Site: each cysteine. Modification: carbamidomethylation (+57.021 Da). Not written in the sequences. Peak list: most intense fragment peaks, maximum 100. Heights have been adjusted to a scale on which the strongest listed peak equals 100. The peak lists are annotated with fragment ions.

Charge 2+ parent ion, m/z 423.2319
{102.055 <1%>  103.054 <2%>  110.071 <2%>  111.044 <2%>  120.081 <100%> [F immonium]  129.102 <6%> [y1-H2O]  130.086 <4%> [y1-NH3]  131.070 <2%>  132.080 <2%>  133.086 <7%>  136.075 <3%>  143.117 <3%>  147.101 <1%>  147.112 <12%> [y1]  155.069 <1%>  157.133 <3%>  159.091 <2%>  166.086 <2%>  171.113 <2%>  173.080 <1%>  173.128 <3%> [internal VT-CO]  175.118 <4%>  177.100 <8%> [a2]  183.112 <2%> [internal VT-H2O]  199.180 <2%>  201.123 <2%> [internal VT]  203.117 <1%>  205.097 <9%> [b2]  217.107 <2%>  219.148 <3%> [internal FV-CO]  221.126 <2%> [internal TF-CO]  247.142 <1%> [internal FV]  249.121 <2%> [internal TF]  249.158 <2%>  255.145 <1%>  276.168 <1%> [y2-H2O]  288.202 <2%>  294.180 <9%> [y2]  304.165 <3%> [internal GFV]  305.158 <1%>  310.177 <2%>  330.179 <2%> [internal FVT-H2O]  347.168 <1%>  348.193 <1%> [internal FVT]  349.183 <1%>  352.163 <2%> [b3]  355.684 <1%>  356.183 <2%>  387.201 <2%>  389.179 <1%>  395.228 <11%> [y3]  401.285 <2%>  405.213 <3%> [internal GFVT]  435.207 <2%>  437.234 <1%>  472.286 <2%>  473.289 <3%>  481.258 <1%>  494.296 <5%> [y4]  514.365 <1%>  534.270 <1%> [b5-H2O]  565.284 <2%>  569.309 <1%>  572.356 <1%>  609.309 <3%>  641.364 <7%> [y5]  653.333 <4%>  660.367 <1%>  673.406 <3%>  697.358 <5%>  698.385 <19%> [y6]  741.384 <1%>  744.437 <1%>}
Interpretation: FGFVTFK
Assignment confidence: 0.99
Theoretical neutral mass: 844.4483 Da; Intensity explained: 69%; Bonds covered: 6 of 6; Cleavage: one end was not made by the enzyme; Stretches of unproven order: none

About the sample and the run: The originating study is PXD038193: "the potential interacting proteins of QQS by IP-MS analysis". The origin of the sample is Arabidopsis thaliana. The study looks for proteins that interact with QQS in Arabidopsis anthers at flower stages 12-15. Anthers from plants overexpressing tagged QQS (35S:QQS-Flag or 35S:QQS-GFP) and from wild type were immunoprecipitated with anti-FLAG or anti-GFP and analysed by MS. Wild type serves as the background control for each tag. Recorded for this sample: material: anthers; time: flower stage 12-15; genotype: wild type; extract: anti-FLAG immunoprecipitation. Cleavage enzyme: trypsin. How were the spectra acquired? On LTQ, using HCD.